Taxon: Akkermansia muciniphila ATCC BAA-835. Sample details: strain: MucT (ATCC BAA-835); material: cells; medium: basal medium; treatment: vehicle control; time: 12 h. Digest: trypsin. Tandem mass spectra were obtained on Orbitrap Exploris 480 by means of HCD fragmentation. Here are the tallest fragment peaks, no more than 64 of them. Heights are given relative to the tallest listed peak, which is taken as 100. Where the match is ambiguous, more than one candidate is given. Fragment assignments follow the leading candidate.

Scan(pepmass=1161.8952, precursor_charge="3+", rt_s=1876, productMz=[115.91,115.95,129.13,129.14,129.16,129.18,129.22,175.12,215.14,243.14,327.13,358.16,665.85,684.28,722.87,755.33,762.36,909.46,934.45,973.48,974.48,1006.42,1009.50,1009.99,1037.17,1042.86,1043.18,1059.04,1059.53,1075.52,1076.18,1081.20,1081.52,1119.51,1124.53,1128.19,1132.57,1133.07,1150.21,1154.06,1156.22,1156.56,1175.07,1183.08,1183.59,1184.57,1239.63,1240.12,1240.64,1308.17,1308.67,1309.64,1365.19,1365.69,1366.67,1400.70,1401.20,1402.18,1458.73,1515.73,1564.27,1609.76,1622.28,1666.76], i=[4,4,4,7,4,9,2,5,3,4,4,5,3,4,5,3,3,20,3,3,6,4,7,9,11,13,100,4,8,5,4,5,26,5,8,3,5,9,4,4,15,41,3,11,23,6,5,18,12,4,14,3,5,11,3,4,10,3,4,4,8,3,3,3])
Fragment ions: 175.12 -> y1 | 665.85 -> y12^2 | 722.87 -> y13^2 | 909.46 -> y16^2 | 1009.50 -> y18^2 | 1059.04 -> y19^2 | 1132.57 -> y20^2 | 1183.08 -> y21^2 | 1239.63 -> y22^2 | 1308.17 -> y23^2 | 1365.19 -> y24^2 | 1400.70 -> y25^2 | 243.14 -> b2 | 358.16 -> b3 | 684.28 -> b6 | 755.33 -> b7 | 1006.42 -> b9 | 1119.51 -> b10 | 1666.76 -> b15 | 215.14 -> a2 | 1156.22 -> precursor-NH3^3 | 327.13 -> internal-DPN | 1059.53 -> y19^2 isotope | 1133.07 -> y20^2 isotope | 1156.56 -> precursor-NH3^3 isotope | 1183.59 -> y21^2 isotope | 1365.69 -> y24^2 isotope | 1401.20 -> y25^2 isotope
ID: IEDPNDANHLTFVAEPFENGYGHTLGNSLRR
Estimated probability: 90%
Modifications: none
Theoretical neutral mass: 3482.6603 Da
Intensity explained: 41%
Backbone bonds with an ion: 14 of 30
Source protein: DNA-directed RNA polymerase subunit alpha (rpoA, B2UL53)
Position in protein: 29-59
Order taken from the database: I1-E2, P4-D6, A14-E15, P16-E18, G20-R30